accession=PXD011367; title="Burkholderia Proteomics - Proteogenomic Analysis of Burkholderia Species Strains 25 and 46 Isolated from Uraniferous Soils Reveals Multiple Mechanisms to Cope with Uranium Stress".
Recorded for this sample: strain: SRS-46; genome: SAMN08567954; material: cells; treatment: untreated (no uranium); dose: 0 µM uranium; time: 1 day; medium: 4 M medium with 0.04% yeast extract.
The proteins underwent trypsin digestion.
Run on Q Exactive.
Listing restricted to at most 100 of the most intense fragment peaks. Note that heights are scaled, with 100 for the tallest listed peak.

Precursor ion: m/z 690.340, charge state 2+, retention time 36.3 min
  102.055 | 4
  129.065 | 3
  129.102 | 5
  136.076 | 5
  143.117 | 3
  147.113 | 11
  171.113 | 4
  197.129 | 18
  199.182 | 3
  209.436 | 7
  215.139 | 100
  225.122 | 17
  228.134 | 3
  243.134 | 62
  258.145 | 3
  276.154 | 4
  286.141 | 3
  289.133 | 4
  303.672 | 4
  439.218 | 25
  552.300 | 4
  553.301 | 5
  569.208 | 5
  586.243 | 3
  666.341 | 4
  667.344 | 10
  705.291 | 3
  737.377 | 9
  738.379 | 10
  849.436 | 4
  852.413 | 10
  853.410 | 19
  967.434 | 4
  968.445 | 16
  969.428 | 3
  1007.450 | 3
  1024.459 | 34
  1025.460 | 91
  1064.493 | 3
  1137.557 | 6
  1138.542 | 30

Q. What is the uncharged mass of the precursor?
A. 1378.665 Da, calculated as (m/z − 1.00728) × 2.

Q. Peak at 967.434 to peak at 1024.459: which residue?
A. Peak-to-peak difference 57.025; matches glycine (G), residue mass 57.021.

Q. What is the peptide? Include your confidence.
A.
1) ELIGDDANLYEK (99%)

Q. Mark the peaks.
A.
mz,ion
215.139,a2
243.134,b2
1024.459,y9
439.218,y3
225.122,b2-H2O
147.113,y1
852.413,y7
737.377,y6
129.102,y1-H2O
136.076,immonium Y
276.154,y2
102.055,a1
666.341,y5
171.113,int(IG)
552.300,y4
967.434,y8
228.134,int(NL)
258.145,y2-H2O
143.117,int(IG-CO)
286.141,int(IGD)

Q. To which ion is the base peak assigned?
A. For m/z 215.139, the assignment is a2: the first 2 residues (EL), charge 1+, minus CO.

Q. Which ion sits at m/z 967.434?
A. The peak at m/z 967.434 is assigned to y8, which represents the last 8 residues (DDANLYEK), charge 1+.

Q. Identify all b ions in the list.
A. b2.